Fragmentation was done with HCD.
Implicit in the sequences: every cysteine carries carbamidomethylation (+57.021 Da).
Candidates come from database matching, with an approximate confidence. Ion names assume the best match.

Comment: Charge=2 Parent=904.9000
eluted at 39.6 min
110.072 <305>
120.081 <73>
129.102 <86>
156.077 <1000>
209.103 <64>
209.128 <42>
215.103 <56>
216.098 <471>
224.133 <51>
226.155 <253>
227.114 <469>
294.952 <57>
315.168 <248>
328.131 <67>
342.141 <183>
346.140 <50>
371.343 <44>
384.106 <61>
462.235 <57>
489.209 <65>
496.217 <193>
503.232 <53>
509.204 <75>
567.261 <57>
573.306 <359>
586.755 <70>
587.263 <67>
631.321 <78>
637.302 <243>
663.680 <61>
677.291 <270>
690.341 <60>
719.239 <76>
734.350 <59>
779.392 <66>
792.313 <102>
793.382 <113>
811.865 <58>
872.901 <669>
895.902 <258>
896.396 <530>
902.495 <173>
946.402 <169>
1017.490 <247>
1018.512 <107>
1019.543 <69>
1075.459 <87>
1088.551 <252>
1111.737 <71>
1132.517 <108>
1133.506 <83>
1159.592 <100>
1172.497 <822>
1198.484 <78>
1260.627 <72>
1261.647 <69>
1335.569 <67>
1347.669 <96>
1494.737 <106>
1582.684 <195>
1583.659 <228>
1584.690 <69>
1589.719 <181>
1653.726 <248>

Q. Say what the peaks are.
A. 156.08 = y1 | 227.11 = y2 | 342.14 = y3 | 489.21 = y4 | 677.29 = y6 | 792.31 = y7 | 1075.46 = y9 | 1172.50 = y10 | 586.76 = y10++ | 1335.57 = y11 | 1583.66 = y13 | 226.16 = b2 | 637.30 = b5 | 734.35 = b6 | 1017.49 = b8 | 1132.52 = b9 | 1582.68 = b13 | 1653.73 = b14 | 209.10 = y2-H2O | 209.13 = b2-NH3 | 573.31 = b5-CH4SO | 1589.72 = b14-CH4SO | 872.90 = precursor-CH4SO++ | 895.90 = precursor-H2O++ | 896.40 = precursor-NH3++ | 496.22 = int(PPWD) | 509.20 = int(PTM(ox)Y) | 110.07 = Imm-H | 120.08 = Imm-F

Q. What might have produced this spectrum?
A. KPTM(ox)YPPWDSTFDAH
P(correct): 99%